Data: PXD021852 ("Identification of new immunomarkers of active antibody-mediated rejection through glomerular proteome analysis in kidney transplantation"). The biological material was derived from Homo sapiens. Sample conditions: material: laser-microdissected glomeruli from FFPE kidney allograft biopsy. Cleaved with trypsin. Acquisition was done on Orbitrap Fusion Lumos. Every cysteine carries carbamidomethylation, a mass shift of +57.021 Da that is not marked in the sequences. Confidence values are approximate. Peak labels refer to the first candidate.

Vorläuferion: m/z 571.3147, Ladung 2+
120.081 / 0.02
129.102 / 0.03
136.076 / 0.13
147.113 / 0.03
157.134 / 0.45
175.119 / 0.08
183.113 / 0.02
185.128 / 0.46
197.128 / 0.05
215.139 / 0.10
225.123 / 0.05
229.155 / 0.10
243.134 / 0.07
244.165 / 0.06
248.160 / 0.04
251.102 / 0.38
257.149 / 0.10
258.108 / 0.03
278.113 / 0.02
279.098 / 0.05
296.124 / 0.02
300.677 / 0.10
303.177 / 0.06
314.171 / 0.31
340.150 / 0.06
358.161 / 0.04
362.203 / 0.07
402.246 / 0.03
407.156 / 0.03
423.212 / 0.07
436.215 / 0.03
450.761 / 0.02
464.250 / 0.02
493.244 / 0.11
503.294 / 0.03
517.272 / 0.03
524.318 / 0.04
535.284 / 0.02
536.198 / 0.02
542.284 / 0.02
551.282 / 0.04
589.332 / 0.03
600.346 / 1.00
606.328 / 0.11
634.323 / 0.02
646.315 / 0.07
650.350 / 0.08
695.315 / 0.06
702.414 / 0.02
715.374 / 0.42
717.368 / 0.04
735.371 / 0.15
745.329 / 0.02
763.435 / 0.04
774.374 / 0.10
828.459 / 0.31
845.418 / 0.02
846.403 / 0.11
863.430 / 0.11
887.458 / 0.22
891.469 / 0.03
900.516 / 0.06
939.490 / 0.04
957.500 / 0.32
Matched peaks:
m/z 175.119: y1
m/z 303.177: y2
m/z 402.246: y3
m/z 503.294: y4
m/z 600.346: y5
m/z 300.677: y5^2
m/z 715.374: y6
m/z 828.459: y7
m/z 957.500: y8
m/z 185.128: b2
m/z 314.171: b3
m/z 542.284: b5
m/z 939.490: y8-H2O
m/z 157.134: a2
m/z 215.139: LE-CO internal
m/z 225.123: LE-H2O internal
m/z 243.134: LE internal
m/z 340.150: EID-H2O internal
m/z 358.161: EID internal
Best candidate: ALEIDPTVQR, probability 0.99
Modified residues: none; Chemical formula: C49H84N14O17; Monoisotopic mass: 1140.6139 Da; Precursor error: +0.8 ppm; Intensity explained: 57%; Bonds covered: 8 of 9; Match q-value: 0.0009; Source protein: Keratin, type II cuticular Hb2 (KRT82, Q9NSB4); Protein's organism: Homo sapiens; Termini: one end was not made by the enzyme; Order not fixed by the main ion series: A1-L2